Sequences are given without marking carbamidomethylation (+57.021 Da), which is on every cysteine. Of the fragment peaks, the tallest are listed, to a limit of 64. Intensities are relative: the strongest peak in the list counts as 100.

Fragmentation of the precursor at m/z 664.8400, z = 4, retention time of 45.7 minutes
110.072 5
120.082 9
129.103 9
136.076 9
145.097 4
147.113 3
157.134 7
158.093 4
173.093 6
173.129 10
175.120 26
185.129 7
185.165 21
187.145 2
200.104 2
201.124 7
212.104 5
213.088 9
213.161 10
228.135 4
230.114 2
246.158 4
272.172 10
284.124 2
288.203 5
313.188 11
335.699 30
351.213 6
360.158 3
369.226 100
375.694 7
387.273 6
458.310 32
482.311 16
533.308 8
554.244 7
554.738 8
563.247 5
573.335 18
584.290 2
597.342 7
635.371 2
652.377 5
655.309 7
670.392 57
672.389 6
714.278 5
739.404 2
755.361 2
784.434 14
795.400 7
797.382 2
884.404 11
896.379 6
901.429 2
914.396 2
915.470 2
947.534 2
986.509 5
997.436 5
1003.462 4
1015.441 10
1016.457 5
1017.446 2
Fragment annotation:
110.072	imm. H
158.093	y1-NH3
175.120	y1
284.124	int(PDA)
288.203	y2
335.699	y6++
387.273	y3
458.310	y4
573.335	y5
652.377	y6-H2O
670.392	y6
784.434	y7
915.470	y8
986.509	y9
Possible peptides:
1) TTRSHSNKLVTDCVAAMNPDAVLR | fairly confident, 90%
Modified residues: only the fixed ones
Calculated mass: 2655.3221 Da
Cleavages seen: 9 of 23
From protein: 3'(2'),5'-bisphosphate nucleotidase 1 (BPNT1, O95861)
Taxon: Homo sapiens
Order taken from the database: T1-A15

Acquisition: Sample: Homo sapiens. Spectra were acquired by HCD fragmentation.